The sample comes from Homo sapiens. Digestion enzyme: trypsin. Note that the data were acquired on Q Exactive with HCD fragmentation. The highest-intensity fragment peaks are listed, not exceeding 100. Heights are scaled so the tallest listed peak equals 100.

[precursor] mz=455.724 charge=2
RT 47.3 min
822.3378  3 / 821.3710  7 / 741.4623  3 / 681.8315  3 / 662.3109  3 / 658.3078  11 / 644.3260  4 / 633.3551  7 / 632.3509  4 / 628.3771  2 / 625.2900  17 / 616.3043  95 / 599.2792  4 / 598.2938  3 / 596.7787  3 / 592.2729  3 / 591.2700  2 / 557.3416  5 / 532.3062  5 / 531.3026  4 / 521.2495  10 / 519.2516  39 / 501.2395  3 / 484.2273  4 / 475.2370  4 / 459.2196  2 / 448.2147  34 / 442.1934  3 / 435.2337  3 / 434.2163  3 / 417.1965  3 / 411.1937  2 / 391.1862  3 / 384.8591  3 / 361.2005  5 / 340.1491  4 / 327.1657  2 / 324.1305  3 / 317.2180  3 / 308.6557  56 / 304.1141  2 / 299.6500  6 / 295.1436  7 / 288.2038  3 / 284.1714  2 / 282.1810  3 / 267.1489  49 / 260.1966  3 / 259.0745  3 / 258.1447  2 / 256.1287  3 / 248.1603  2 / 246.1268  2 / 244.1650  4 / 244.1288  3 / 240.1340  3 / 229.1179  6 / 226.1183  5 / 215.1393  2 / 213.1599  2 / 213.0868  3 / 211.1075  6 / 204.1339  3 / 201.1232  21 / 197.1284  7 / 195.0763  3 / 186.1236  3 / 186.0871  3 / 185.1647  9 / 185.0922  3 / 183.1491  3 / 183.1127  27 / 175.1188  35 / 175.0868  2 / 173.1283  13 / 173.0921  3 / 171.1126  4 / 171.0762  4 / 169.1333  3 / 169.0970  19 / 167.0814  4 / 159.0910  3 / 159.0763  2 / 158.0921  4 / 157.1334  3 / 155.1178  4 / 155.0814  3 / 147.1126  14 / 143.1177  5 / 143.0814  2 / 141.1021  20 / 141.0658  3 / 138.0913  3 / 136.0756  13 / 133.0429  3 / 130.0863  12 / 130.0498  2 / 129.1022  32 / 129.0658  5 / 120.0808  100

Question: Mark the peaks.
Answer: {"175.1188": "y1 +R", "448.2147": "y4 +SAD", "519.2516": "y5 +A", "616.3043": "y6 +P", "308.6557": "y6²⁺", "295.1436": "b2 +FF", "158.0921": "y1-NH3", "501.2395": "y5-H2O", "598.2938": "y6-H2O", "599.2792": "y6-NH3", "299.6500": "y6-H2O²⁺", "267.1489": "a2", "141.0658": "int AS-H2O", "141.1021": "int PA-CO", "159.0763": "int AS", "169.0970": "int PA", "256.1287": "int PAS", "327.1657": "int PASA", "442.1934": "int PASAD", "120.0808": "immonium F"}

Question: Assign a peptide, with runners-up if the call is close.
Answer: FFPASADR (probable, 95%)